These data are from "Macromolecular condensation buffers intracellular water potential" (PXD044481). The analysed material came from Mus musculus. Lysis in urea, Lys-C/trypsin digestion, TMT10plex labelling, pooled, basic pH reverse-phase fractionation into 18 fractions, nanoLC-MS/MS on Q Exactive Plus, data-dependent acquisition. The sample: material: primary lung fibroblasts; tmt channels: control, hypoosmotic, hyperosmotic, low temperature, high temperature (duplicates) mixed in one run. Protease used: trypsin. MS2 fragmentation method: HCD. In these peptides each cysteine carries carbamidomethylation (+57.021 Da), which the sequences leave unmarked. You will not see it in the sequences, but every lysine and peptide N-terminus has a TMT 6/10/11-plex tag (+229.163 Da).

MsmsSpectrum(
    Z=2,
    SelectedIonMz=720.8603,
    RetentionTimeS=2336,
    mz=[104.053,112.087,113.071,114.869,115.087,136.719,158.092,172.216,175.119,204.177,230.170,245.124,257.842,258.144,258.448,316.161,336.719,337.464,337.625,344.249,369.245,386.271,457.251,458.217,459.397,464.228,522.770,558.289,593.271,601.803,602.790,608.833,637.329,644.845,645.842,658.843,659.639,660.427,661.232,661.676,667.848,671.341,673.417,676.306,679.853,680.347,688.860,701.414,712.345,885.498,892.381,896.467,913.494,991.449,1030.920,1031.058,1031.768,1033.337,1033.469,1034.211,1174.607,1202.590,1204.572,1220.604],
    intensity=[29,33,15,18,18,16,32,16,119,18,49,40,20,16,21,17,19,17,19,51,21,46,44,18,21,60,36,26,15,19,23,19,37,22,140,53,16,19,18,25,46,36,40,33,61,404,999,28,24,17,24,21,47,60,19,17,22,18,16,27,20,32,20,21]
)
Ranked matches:
- RVSEM[Oxidation]EMASR (90%)
PTMs: oxidation on M5 | Formula: C54[13C]4H102N17[15N]O20S2 | Calculated monoisotopic mass: 1439.7064 Da | Bonds covered: 5 of 9 | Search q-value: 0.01 | Protein: Fibulin-2 (Fbln2, P37889) | Residues: 566-575 | Neutral mass: 1439.706 Da
Peak assignments:
- 175.119: y1
- 464.228: y4
- 593.271: y5
- 386.271: b1
- 701.414: b4
- 158.092: y1-NH3
- 245.124: y2-NH3
- 316.161: y3-NH3
- 676.306: y6-CH4SO
- 892.381: y8-CH4SO
- 991.449: y9-CH4SO
- 913.494: b6-CH4SO
- 673.417: a4
- 688.860: precursor-CH4SO 2+
- 712.345: precursor-NH3 2+
- 104.053: imm M
- 112.087: imm R-NH3
- 230.170: tag ion